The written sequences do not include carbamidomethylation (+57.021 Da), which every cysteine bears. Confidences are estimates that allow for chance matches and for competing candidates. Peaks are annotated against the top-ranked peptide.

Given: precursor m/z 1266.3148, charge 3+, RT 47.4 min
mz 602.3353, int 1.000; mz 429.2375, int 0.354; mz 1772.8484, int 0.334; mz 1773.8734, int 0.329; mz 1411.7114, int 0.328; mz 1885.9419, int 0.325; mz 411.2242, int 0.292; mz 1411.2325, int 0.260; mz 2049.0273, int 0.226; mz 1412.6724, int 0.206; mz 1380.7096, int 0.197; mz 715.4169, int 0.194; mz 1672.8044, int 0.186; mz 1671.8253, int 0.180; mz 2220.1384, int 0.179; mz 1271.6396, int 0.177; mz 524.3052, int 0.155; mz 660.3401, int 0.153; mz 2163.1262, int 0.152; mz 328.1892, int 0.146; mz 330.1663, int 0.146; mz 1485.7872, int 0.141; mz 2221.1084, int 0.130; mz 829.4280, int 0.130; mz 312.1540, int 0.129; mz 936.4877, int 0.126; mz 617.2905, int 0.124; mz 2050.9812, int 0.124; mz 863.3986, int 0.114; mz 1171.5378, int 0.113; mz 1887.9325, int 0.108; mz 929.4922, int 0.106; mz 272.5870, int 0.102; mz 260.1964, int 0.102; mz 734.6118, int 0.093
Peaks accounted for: 602.3353 = y5 | 715.4169 = y6 | 1380.7096 = y12 | 1671.8253 = y14 | 1772.8484 = y15 | 1885.9419 = y16 | 2049.0273 = y17 | 1411.2325 = y24²⁺ | 328.1892 = b3 | 429.2375 = b4 | 829.4280 = b8 | 411.2242 = b4-H2O | 524.3052 = b5-H2O | 330.1663 = internal IDT | 660.3401 = internal PALTNY
Proposed peptide: VIDTLSAEFPALTNYLYLTYQGQEHDVLPLNMK
Reliability: strong
Modified residues: none
Elemental formula: C174H266N40O53S
Theoretical neutral mass: 3795.9070 Da
Precursor error: +4.1 ppm
Order not shown by the fragments: V1-D3, L5-E8, P10-L16, Y20-Q21, G22-V27, P29-K33

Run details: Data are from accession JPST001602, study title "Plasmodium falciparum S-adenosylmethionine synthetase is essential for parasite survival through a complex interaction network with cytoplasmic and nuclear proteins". Experimental condition: organism: Plasmodium falciparum; strain: NF54; extract: streptavidin pull-down of biotinylated proteins; method: nanoLC-MS/MS Orbitrap Exploris 480 DDA positive mode. Digest: trypsin. The experiment used HCD for fragmentation.